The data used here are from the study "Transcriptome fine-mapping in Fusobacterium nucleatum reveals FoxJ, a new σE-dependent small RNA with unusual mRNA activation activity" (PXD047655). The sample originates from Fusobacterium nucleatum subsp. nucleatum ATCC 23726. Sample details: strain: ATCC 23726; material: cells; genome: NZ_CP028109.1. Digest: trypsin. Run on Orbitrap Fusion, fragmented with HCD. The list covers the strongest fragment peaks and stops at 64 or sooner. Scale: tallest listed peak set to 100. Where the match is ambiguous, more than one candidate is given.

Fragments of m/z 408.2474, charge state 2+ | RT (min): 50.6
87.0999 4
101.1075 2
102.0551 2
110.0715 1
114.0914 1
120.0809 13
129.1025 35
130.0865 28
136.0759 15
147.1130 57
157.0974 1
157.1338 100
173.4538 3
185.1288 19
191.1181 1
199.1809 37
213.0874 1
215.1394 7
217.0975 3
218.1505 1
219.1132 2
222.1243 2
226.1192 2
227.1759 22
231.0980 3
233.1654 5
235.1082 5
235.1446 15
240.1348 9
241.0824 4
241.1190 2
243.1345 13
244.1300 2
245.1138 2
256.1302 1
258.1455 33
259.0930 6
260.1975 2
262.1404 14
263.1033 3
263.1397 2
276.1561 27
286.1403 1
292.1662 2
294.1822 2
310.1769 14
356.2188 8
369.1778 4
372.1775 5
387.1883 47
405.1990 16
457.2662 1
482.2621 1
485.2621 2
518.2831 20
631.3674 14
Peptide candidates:
1) AIIIEEK, 98%
Modifications: none | Formula: C37H66N8O12 | Mass error: +0.3 ppm | Intensity explained: 78% | Cleavages seen: 5 of 6 | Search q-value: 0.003 | Precursor neutral mass: 814.480 Da
Matched peaks: 157.1338 [a2], 147.1130 [y1], 387.1883 [y3-H2O], 199.1809 [int(II-CO)], 129.1025 [y1-H2O], 258.1455 [y2-H2O], 130.0865 [y1-NH3], 276.1561 [y2], 227.1759 [int(II)], 518.2831 [y4], 185.1288 [b2], 405.1990 [y3], 631.3674 [y5], 243.1345 [int(IE)], 356.2188 [int(IIE)], 215.1394 [int(IE-CO)], 259.0930 [int(EE)], 372.1775 [int(IEE)], 241.0824 [int(EE-H2O)], 231.0980 [int(EE-CO)], 102.0551 [imm(E)], 485.2621 [int(IIEE)], 101.1075 [imm(K)]